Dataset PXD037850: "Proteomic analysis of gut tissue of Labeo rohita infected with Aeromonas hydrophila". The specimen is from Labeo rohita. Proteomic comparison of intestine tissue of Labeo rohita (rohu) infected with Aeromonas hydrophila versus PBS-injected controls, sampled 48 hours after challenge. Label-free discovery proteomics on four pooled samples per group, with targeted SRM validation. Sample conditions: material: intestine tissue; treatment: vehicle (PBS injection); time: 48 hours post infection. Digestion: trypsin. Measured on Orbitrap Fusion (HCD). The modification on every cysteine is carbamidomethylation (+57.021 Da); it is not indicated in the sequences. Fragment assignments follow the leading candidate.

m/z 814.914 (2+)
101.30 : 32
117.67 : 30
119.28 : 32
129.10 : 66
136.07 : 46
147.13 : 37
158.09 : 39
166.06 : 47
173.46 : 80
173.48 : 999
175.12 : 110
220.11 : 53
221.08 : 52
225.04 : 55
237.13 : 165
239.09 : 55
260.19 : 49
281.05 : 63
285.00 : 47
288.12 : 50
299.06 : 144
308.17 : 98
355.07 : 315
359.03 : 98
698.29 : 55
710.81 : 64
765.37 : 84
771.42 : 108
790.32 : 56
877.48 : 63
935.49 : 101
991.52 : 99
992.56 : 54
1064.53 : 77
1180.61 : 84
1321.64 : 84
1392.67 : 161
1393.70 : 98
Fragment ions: 136.07 = imm(Y) | 158.09 = y1-NH3 | 175.12 = y1 | 237.13 = b2 | 308.17 = b3 | 765.37 = y13^2 | 877.48 = y7 | 991.52 = y8 | 1321.64 = y11 | 1392.67 = y12
Leading candidate: VHACGINPVETYIR 90%
Molecular formula: C71H113N21O21S; Bonds covered: 6 of 13